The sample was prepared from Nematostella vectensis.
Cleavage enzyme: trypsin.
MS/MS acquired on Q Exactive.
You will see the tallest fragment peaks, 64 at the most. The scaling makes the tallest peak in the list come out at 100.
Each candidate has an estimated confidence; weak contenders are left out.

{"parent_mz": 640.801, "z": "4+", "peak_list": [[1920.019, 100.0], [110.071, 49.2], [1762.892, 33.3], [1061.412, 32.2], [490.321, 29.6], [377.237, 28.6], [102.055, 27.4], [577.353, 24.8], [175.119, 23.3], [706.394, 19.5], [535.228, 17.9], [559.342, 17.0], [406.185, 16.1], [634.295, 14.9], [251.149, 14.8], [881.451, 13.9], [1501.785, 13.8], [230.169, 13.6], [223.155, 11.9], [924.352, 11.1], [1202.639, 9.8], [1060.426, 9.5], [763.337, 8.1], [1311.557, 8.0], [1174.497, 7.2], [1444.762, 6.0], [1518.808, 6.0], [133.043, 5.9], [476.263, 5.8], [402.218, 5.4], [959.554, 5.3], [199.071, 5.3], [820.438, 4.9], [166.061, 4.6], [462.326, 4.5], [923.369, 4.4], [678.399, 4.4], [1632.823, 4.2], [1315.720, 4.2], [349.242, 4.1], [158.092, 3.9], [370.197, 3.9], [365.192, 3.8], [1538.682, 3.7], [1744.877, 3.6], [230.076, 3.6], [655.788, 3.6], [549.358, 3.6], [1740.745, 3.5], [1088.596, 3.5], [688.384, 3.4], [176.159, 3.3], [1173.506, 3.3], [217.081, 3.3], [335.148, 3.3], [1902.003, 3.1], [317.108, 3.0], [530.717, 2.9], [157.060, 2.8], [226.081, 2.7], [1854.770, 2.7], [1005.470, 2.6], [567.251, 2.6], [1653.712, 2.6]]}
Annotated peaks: 102.055: Imm-E, 110.071: Imm-H, 133.043: Imm-C(cam), 158.092: y1-NH3, 175.119: y1, 199.071: internal-SE-H2O, 217.081: internal-SE, 223.155: internal-IH-CO, 230.169: cleaved tag, 251.149: internal-IH, 317.108: internal-NSD, 335.148: y2, 349.242: a1, 377.237: b1, 406.185: y3, 462.326: a2, 490.321: b2, 530.717: y8^2, 535.228: y4, 549.358: a3, 559.342: b3-H2O, 577.353: b3, 634.295: y5, 655.788: y10^2, 678.399: a4, 688.384: b4-H2O, 706.394: b4, 763.337: y6, 820.438: b5, 923.369: y7, 1005.470: b7-NH3, 1060.426: y8, 1173.506: y9, 1538.682: y12, 1653.712: y13, 1740.745: y14, 1854.770: y15
Sequences that fit:
1) [TMT6plex]-FLSENSDN[Deamidated]IHIHC[Carbamidomethyl]EVEAC[Carbamidomethyl]R, probability 85%
Molecular formula: C104[13C]4H167N30[15N]O37S2 | Theoretical neutral mass: 2559.1685 Da | Cleavages seen: 17 of 18 | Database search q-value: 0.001 | Neutral mass: 2559.175 Da | Residues the ladder does not order: N8-I9